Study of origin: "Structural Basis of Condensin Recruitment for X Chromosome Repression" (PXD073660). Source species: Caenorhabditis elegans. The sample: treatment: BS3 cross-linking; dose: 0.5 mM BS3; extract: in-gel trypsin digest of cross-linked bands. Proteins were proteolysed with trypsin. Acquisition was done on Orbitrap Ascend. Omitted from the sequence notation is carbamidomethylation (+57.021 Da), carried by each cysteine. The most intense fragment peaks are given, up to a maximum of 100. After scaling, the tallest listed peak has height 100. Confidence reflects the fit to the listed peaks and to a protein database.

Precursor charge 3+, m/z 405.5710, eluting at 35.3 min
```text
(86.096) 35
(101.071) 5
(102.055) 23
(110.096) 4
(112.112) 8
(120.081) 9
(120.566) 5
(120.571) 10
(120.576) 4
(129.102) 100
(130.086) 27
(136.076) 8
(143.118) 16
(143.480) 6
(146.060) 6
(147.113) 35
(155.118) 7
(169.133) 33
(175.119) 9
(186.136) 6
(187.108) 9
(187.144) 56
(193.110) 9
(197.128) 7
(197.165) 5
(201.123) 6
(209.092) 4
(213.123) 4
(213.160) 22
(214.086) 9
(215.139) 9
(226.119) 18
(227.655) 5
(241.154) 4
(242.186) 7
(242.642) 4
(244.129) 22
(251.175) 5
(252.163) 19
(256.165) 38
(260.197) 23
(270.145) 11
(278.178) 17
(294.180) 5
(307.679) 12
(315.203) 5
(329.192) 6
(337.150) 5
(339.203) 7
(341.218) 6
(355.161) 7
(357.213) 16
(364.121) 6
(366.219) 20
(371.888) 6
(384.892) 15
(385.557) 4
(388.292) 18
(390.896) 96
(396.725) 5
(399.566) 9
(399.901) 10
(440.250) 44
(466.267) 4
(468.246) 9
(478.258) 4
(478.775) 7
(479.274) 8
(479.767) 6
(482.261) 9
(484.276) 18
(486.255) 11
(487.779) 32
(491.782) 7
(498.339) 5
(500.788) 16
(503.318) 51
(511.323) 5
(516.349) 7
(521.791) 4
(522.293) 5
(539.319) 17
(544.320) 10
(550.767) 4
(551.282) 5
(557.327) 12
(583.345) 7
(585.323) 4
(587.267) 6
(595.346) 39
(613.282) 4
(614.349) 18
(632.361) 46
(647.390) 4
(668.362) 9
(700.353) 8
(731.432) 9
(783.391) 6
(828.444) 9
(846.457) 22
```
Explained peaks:
86.096: immonium L/I
102.055: immonium E
129.102: y1-18
130.086: y1-17
147.113: y1
186.136: y3-17^2+
213.160: a2
241.154: b2
242.186: y2-18
242.642: b4^2+
252.163: y4^2+
260.197: y2
307.679: y5-18^2+
357.213: y6-18^2+
366.219: y6^2+
388.292: y3
399.566: precursor-18^3+
399.901: precursor-18^3+ M+1
466.267: b4-18
478.258: b8^2+
478.775: y8-18^2+
479.274: y8-18^2+ M+1
484.276: b4
486.255: int. EDKI
487.779: y8^2+
503.318: y4
544.320: y9^2+
583.345: b5
614.349: y5-18
632.361: y5
731.432: y6
828.444: y7-18
846.457: y7
Best match: [+26.0157]-TLKDVEDKIK
Confidence in the match: strong
Mods: an acetaldehyde adduct on the N-terminus
Calculated monoisotopic mass: 1213.6918 Da
Precursor mass error: -0.5 ppm
Share of listed intensity explained: 46%
Backbone bonds with an ion: 9 of 9
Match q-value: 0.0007
From protein: Mitotic chromosome and X-chromosome-associated protein mix-1 (mix-1, Q09591)
Taxon: Caenorhabditis elegans
Order not fixed by the main ion series: none